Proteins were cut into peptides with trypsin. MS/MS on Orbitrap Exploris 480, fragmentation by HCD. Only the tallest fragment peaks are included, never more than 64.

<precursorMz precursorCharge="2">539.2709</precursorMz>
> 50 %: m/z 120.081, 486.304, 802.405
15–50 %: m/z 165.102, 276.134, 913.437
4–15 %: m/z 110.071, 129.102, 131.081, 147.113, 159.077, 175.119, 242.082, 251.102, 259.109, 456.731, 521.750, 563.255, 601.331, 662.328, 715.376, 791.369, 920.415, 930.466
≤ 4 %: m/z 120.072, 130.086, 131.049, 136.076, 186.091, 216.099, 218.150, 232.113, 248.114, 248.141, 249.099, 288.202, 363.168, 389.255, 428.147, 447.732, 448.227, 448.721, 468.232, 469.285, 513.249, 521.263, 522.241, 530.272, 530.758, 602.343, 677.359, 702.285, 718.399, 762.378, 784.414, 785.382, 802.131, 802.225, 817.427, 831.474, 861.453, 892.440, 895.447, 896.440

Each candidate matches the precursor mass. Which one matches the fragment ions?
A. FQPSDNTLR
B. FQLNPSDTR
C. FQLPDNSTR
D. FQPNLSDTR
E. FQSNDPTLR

Select E (FQSNDPTLR). A count of matched b and y ions gives 6 for A, 4 for B, 4 for C, 4 for D and 10 for E.

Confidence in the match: secure
Interpreted peaks: 120.08 [imm(F)], 175.12 [y1], 216.10 [internal QS], 248.14 [a2], 259.11 [b2-NH3], 276.13 [b2], 288.20 [y2], 363.17 [b3], 389.26 [y3], 456.73 [y8-H2O++], 486.30 [y4], 530.76 [prec-NH3++], 601.33 [y5], 715.38 [y6], 785.38 [y7-NH3], 802.41 [y7], 913.44 [y8-NH3], 930.47 [y8]